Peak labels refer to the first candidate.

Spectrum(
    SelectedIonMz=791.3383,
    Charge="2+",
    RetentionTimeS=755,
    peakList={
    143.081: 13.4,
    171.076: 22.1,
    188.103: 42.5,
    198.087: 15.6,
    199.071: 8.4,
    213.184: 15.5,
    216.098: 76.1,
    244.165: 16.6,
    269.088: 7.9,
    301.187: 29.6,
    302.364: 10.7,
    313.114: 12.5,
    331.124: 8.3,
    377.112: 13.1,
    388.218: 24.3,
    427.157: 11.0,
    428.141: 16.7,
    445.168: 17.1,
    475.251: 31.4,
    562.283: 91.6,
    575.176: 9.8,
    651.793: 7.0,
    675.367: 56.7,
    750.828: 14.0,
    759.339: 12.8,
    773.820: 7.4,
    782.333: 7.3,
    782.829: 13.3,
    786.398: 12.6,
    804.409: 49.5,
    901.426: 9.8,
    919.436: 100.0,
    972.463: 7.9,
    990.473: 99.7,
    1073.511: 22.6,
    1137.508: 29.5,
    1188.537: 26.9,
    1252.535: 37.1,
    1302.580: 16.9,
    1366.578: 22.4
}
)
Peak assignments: 244.17 -> y2; 301.19 -> y3; 388.22 -> y4; 475.25 -> y5; 562.28 -> y6; 675.37 -> y7; 804.41 -> y8; 919.44 -> y9; 990.47 -> y10; 1137.51 -> y11; 1252.54 -> y12; 1366.58 -> y13; 216.10 -> b2; 445.17 -> b4; 786.40 -> y8-18; 901.43 -> y9-18; 972.46 -> y10-18; 1073.51 -> y11-64; 1188.54 -> y12-64; 1302.58 -> y13-64; 198.09 -> b2-18; 199.07 -> b2-17; 313.11 -> b3-17; 427.16 -> b4-18; 428.14 -> b4-17; 575.18 -> b5-17; 188.10 -> a2; 759.34 -> precursor-64(2+); 782.33 -> precursor-18(2+); 782.83 -> precursor-17(2+); 331.12 -> TND internal; 377.11 -> NDM[Oxidation] internal
Top hit: NTNDM[Oxidation]ADELSSSGPK - very high, 99%
Mods: oxidation on M5
Molecular formula: C61H100N18O29S
Calculated monoisotopic mass: 1580.6624 Da
Share of listed intensity explained: 91%
Backbone bonds with an ion: 12 of 14
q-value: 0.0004
Observed mass: 1580.662 Da
Residues whose order the peaks leave open: N1-T2, P14-K15

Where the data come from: The sample comes from Legionella pneumophila. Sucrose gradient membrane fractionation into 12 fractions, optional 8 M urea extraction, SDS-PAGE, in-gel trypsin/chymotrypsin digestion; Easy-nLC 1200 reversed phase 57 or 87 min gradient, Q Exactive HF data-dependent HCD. The proteins were cleaved with trypsin. Fragmentation | HCD.